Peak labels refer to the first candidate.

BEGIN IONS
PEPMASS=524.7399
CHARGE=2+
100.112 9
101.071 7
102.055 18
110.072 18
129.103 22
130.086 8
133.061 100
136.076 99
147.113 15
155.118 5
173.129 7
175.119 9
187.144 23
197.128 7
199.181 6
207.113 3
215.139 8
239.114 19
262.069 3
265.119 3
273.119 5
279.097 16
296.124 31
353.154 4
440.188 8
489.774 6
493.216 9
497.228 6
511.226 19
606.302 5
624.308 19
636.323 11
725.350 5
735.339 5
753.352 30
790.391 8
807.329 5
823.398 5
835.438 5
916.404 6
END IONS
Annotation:
102.055,Imm-E
110.072,Imm-H
133.061,y1
136.076,Imm-Y
239.114,b2
273.119,internal NSA
279.097,y2-NH3
296.124,y2
353.154,b3
440.188,b4
493.216,b5-H2O
511.226,b5
606.302,b6-H2O
624.308,b6
735.339,b7-H2O
753.352,b7
Call: THNSALEYN, probability 0.99
Molecular formula: C44H65N13O17 | Calculated monoisotopic mass: 1047.4621 Da | Explained intensity: 68% | Cleavages seen: 7 of 8 | Species: Mus musculus | Neutral mass: 1047.465 Da | Cleavage: one end was not made by the enzyme | Stretches of unproven order: T1-H2

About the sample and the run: The sample originates from Mus musculus. Experimental condition: material: brain. Proteolytic enzyme: trypsin. The instrument was Q Exactive.